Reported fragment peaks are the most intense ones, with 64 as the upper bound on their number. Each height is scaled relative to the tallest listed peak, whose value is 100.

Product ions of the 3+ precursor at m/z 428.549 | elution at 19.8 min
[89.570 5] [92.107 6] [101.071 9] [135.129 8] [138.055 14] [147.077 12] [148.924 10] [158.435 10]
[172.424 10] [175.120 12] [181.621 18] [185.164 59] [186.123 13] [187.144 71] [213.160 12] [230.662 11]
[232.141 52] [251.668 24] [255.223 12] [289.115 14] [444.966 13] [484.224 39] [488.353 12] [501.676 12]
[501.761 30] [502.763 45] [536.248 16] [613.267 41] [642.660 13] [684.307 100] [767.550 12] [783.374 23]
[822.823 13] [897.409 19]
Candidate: VLSSNVAEHDGR (99%)
Explained intensity: 50%
Cleavages seen: 8 of 11
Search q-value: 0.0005
Precursor neutral mass: 1282.625 Da
Peak identities: y6 = 684.307, a2 = 185.164, y2 = 232.141, y5 = 613.267, y4 = 484.224, y7 = 783.374, y8 = 897.409, y10++ = 536.248, int SSN = 289.115, y1 = 175.120, b2 = 213.160

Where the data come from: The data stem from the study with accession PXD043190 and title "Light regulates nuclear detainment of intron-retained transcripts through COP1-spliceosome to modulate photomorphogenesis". Taxon: Arabidopsis thaliana. The sample: genotype: DCS3 overexpression (HA tag); treatment: immunoprecipitation bait DCS3 (HA tag). The digestion used trypsin. MS instrument: Orbitrap Fusion | fragmentation: HCD.